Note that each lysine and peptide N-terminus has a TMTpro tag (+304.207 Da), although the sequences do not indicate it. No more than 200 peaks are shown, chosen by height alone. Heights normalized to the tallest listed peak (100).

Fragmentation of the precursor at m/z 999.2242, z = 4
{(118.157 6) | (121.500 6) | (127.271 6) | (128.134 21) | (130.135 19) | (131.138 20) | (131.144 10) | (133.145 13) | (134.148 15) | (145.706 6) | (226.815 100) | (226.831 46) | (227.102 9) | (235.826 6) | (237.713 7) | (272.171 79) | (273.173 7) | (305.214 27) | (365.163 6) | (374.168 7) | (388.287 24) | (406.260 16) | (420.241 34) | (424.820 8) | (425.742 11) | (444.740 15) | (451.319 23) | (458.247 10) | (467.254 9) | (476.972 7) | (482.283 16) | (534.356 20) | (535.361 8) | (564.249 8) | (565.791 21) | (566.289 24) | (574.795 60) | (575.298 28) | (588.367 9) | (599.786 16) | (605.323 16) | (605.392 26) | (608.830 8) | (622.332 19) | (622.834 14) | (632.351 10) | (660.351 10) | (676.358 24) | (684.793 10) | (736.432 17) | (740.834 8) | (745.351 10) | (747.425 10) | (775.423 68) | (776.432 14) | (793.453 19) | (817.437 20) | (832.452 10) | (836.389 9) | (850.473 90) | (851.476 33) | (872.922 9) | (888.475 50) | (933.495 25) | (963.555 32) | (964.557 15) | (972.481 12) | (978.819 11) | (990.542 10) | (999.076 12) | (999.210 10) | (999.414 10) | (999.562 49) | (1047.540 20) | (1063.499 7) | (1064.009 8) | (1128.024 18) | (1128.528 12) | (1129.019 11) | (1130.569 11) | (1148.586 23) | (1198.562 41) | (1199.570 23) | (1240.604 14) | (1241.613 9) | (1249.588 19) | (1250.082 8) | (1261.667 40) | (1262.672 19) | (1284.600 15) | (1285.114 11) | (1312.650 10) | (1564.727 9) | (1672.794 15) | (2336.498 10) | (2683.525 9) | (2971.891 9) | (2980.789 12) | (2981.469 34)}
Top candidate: TPEGQAPEEIIM(ox)DQHEEIEAVEPEASAEQVDPR, probable
Modified residues: oxidation on M12
Theoretical neutral mass: 3992.8758 Da
Precursor mass error: -2.0 ppm
Bonds covered: 10 of 32
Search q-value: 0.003
Observed mass: 3992.868 Da
Stretches of unproven order: P2-E3, G4-Q5, P7-E16, I18-A20, V21-E22, P23-E24, A25-D31, P32-R33
Interpreted peaks:
272.171 → y2+
972.481 → y9+
1198.562 → y11+
599.786 → y11++
406.260 → b1+
632.351 → b3+
817.437 → b5+
888.475 → b6+
1063.499 → b16++
1128.024 → b17++
1284.600 → b20++
740.834 → y14-NH3++
305.214 → whole tag
128.134 → reporter
130.135 → reporter
131.138 → reporter
131.144 → reporter
133.145 → reporter
134.148 → reporter
273.173 → y2+ 13C
1064.009 → b16++ 13C
1128.528 → b17++ 13C
1199.570 → y11+ 13C

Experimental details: Proteolysis was carried out with trypsin. The spectra were recorded on Orbitrap Fusion Lumos.